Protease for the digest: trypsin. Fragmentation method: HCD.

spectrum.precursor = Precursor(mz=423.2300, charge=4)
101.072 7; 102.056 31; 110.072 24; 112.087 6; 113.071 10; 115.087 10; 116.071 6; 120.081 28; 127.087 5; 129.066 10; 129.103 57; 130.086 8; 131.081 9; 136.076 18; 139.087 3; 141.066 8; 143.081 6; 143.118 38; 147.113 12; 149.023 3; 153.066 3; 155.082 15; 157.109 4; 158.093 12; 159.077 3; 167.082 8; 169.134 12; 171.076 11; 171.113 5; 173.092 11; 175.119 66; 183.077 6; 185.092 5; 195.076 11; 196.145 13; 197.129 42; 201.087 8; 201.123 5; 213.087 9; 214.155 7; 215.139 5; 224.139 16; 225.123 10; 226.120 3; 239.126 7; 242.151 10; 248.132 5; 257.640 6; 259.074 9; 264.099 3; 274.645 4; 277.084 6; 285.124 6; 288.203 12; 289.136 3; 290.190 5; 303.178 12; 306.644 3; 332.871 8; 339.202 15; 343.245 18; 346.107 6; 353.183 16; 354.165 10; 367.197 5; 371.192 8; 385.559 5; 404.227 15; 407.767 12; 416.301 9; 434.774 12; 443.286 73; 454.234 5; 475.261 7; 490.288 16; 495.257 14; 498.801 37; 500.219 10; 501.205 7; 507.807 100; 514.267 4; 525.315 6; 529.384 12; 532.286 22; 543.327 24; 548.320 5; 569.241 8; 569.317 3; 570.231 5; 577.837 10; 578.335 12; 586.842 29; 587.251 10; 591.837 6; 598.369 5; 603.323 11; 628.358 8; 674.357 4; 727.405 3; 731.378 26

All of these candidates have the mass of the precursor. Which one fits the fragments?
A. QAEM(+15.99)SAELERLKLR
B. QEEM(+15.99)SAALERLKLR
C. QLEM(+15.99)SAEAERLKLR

C, i.e. QLEM(+15.99)SAEAERLKLR. A count of matched b and y ions gives 6 for A, 6 for B and 12 for C.

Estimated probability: 0.99
Annotation:
  101.072 a1
  102.056 imm E
  112.087 imm R-NH3
  131.081 SA-CO internal
  141.066 SA-H2O internal
  157.109 y1-H2O
  158.093 y1-NH3
  159.077 SA internal
  173.092 AE-CO internal
  175.119 y1
  183.077 AE-H2O internal
  201.087 AE internal
  214.155 a2
  224.139 b2-H2O
  225.123 b2-NH3
  242.151 b2
  259.074 EM(+15.99)-H2O internal
  277.084 EM(+15.99) internal
  288.203 y2
  343.245 y5 2+
  353.183 b3-H2O
  354.165 b3-NH3
  371.192 b3
  407.767 y6 2+
  416.301 y3
  434.774 y7-NH3 2+
  443.286 y7 2+
  454.234 b4-CH4SO
  498.801 y8-H2O 2+
  500.219 b4-H2O
  501.205 b4-NH3
  507.807 y8 2+
  529.384 y4
  543.327 y9 2+
  577.837 y10-H2O 2+
  578.335 y10-H2O 2+ isotope
  586.842 y10 2+
  587.251 b5-H2O